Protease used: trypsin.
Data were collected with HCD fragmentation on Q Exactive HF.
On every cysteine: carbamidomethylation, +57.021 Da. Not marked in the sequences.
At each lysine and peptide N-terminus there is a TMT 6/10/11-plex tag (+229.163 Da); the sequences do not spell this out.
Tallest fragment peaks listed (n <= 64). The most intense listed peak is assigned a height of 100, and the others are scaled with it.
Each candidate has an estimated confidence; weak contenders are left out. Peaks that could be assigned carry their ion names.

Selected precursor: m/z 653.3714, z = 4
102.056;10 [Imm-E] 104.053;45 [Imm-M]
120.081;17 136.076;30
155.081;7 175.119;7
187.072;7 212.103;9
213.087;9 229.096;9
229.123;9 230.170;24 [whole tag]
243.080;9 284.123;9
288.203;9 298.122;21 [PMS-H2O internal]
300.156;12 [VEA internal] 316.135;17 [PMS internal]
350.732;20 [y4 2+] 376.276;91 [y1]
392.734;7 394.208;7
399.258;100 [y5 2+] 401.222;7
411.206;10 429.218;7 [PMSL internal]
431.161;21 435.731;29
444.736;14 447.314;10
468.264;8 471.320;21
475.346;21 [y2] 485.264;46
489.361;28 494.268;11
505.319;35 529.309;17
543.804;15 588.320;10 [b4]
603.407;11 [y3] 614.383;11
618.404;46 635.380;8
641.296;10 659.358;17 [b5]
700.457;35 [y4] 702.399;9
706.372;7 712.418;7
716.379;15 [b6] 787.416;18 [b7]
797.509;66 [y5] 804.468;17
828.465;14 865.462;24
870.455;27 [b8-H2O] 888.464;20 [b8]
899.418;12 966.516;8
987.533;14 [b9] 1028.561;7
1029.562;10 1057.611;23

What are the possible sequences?
GTEAAGATVVEAVPMSLPPQVK
Chance of being right: 0.99

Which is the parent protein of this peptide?
Alpha-1-antiproteinase (Serpina1, P17475), residues 362 to 383.

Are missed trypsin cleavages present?
Missed sites: 0.

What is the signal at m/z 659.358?
The ion observed at m/z 659.358 is b5. It represents the first 5 residues (GTEAA), charge 1+.